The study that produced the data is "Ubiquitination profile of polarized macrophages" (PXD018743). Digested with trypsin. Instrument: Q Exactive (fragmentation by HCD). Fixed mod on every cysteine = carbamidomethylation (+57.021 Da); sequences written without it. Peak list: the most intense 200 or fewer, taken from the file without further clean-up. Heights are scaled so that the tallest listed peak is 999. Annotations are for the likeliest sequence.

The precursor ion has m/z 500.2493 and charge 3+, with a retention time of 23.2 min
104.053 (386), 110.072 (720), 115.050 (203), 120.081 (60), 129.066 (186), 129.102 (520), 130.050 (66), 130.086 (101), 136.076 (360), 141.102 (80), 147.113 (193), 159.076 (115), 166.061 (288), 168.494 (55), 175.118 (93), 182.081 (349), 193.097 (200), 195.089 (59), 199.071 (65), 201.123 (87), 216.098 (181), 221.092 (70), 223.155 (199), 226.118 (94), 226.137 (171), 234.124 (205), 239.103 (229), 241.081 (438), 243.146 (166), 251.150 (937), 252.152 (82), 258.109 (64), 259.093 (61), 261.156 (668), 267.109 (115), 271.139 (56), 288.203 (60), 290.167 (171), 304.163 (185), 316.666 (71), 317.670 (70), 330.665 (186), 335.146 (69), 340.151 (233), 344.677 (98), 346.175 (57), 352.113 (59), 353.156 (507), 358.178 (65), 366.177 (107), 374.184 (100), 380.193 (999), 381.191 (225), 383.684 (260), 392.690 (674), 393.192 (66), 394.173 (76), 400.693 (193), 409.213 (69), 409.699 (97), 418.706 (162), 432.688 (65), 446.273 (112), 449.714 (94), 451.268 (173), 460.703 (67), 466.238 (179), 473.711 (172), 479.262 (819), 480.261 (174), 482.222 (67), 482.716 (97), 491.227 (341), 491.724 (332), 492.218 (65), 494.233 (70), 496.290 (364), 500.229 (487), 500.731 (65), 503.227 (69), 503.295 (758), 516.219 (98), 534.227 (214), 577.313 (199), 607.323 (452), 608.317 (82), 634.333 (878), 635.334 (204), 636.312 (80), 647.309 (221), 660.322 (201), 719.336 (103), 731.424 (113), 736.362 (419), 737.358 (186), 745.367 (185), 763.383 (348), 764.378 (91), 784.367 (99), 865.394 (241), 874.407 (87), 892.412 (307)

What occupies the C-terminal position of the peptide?
Lysine (K).

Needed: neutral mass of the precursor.
1497.726 Da, found by subtracting 1.00728 from the m/z and multiplying the difference by 3.

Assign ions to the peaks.
380.193 (b3), 251.150 (b2), 634.333 (y4), 479.262 (b4), 503.295 (y3), 110.072 (imm(H)), 261.156 (y2), 129.102 (y1-H2O), 607.323 (b5), 241.081 (EE-H2O internal), 736.362 (b6), 104.053 (imm(M)), 763.383 (y5), 892.412 (y6), 865.394 (b7), 635.334 (y4 iso1), 223.155 (a2), 147.113 (y1), 737.358 (b6 iso1), 304.163 (b5(2+)), 745.367 (y5-H2O), 480.261 (b4 iso1), 451.268 (a4), 243.146 (y2-H2O), 267.109 (HE internal), 366.177 (HEV internal), 719.336 (b6-NH3), 130.086 (y1-NH3), 374.184 (MK(gg) internal), 874.407 (y6-H2O), 252.152 (b2 iso1), 494.233 (HEVQ internal), 503.227 (EMK(gg) internal), 258.109 (QE internal), 259.093 (EE internal)

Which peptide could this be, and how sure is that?
IHEVQEEMK(gg)NK
ID confidence: confident

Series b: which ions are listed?
b2, b3, b4, b5, b6 and b7.